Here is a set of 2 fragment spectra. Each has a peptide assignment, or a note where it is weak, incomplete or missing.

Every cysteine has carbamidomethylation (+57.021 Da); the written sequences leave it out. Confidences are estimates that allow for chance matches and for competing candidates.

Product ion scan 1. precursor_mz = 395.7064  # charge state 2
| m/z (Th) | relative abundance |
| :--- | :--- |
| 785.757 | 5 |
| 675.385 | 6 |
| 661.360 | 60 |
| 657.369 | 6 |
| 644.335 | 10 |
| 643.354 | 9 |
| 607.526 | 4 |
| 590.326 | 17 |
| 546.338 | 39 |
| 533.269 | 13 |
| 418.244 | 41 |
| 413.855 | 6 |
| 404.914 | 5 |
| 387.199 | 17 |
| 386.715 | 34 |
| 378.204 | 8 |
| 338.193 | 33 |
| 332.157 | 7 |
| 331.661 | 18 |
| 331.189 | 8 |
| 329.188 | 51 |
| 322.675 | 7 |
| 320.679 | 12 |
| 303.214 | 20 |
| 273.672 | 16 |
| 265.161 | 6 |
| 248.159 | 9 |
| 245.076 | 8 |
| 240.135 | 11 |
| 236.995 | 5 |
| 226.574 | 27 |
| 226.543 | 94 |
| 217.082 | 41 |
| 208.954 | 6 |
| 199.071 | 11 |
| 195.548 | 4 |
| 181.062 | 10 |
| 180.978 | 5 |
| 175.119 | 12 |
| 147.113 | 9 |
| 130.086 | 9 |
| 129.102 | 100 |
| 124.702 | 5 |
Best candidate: EDAATKR, 70%
What each peak is:
y_1	175.119
a_2	217.082
b_2	245.076
y_5-NH3²⁺	265.161
y_5²⁺	273.672
y_2	303.214
y_6-NH3²⁺	322.675
y_6²⁺	331.189
prec-NH3²⁺	387.199
y_5	546.338
y_6-H2O	643.354
y_6-NH3	644.335
y_6	661.360

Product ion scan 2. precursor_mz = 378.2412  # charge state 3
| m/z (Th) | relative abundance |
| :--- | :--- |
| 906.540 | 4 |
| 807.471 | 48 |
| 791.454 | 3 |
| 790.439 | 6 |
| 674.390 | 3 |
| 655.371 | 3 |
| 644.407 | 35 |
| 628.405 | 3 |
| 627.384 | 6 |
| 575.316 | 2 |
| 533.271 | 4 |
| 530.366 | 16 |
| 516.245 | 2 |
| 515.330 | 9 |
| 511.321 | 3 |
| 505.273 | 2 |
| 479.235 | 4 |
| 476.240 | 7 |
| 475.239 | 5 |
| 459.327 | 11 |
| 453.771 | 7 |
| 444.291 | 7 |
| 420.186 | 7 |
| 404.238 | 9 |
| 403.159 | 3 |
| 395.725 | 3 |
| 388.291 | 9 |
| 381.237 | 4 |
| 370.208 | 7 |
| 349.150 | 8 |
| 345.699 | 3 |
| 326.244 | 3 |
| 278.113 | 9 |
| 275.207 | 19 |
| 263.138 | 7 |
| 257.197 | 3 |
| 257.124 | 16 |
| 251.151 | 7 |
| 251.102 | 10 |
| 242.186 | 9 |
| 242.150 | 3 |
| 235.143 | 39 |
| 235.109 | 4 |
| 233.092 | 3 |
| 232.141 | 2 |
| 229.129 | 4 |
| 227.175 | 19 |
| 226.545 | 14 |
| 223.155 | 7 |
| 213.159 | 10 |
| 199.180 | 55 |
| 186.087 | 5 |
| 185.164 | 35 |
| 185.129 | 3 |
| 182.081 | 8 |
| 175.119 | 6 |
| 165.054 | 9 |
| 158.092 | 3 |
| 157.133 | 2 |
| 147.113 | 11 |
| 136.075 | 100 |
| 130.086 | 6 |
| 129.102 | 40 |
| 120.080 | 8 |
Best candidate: LLVYNAALKK, 50%; or LLVYNAAIKK, 50%
The I/L forms fit the peaks equally well.
What each peak is (top candidate):
y_1-H2O	129.102
y_1-NH3	130.086
immonium Y	136.075
y_1	147.113
internal AL-CO	157.133
internal NA-CO	158.092
internal AL	185.129
internal LV-CO	185.164
internal NA	186.087
a_2	199.180
internal LV	213.159
b_2	227.175
internal VY-CO	235.143
internal LK	242.186
internal NAA	257.124
y_2-H2O	257.197
internal VY	263.138
y_2	275.207
internal YN	278.113
b_3	326.244
internal YNA	349.150
internal NAAL	370.208
y_3	388.291
y_7-NH3²⁺	395.725
y_7²⁺	404.238
internal YNAA	420.186
y_8²⁺	453.771
y_4	459.327
y_5	530.366
y_6-NH3	627.384
y_6	644.407
b_6	674.390
y_7-NH3	790.439
y_7	807.471
y_8	906.540

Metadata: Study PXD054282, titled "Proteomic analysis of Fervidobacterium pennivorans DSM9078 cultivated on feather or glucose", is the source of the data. The sample was sourced from Fervidobacterium pennivorans DSM 9078. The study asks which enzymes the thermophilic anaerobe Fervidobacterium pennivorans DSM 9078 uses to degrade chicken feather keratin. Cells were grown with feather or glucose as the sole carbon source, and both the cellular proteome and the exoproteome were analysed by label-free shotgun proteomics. The sample: strain: DSM 9078; genome: CP003260. Proteins were digested with trypsin. Instrument used: Orbitrap Exploris 480.